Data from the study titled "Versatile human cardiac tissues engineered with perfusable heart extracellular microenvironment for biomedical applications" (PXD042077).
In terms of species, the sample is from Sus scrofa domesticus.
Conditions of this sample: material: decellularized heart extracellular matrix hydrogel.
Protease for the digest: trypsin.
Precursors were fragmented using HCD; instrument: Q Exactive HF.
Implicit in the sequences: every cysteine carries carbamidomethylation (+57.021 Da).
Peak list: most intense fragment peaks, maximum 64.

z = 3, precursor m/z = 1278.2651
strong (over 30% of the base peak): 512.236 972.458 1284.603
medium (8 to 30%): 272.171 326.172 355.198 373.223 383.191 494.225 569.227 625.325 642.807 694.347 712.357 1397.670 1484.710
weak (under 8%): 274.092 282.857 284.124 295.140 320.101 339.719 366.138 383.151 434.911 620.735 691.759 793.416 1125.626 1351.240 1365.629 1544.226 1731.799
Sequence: [+42.0106]-SGPVELSVQDLNDLLSDGSGCYSLPSQPCNEVTPR
How sure: highly likely
Not ruled out: none
Modified residues: acetylation on the N-terminus | Elemental formula: C160H254N44O61S2 | Precursor mass error: +4.4 ppm | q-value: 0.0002 | Protein match: Dual specificity protein phosphatase (DUSP3, A0A4X1TQI1) | Species: Sus scrofa | Observed mass: 3831.773 Da | Stretches of unproven order: S1-P3, V8-Y22, P25-Q27, P28-V32, P34-R35
Ions assigned:
272.171: y2
373.223: y3
972.458: y8
1284.603: y11
642.807: y11^2
1397.670: y12
1484.710: y13
284.124: b3
383.191: b4
512.236: b5
625.325: b6
712.357: b7
494.225: b5-H2O
694.347: b7-H2O
793.416: b8-H2O
355.198: a4
326.172: internal-PVE